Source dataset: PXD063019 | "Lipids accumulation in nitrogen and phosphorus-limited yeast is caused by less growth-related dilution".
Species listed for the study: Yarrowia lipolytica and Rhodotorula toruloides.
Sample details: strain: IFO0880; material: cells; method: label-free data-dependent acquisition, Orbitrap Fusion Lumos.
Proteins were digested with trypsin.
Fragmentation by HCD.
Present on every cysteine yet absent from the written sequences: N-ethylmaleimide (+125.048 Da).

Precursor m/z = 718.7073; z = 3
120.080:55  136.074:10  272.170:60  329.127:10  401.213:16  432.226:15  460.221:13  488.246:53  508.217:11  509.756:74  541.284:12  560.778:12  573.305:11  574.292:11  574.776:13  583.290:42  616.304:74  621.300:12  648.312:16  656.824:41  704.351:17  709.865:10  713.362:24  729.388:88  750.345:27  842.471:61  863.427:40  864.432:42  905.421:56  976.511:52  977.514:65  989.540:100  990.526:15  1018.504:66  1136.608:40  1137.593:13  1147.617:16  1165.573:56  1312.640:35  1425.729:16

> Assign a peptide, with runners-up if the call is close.
RQQQYSNLFFLLQSEPR (confidence 99%)

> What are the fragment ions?
mz,ion
272.170,y2
401.213,y3
488.246,y4
616.304,y5
729.388,y6
842.471,y7
989.540,y8
1136.608,y9
541.284,b4
704.351,b5
905.421,b7
1018.504,b8
509.756,b8++
1165.573,b9
583.290,b9++
1312.640,b10
656.824,b10++
1425.729,b11
713.362,b11++
574.776,b9-NH3++
648.312,b10-NH3++
120.080,Imm-F
136.074,Imm-Y

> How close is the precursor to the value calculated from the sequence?
Calc. m/z 718.7079, error -0.8 ppm.

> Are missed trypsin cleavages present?
1 skipped, after R1.

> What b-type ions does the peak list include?
b4, b5, b7, b8, b9, b10 and b11.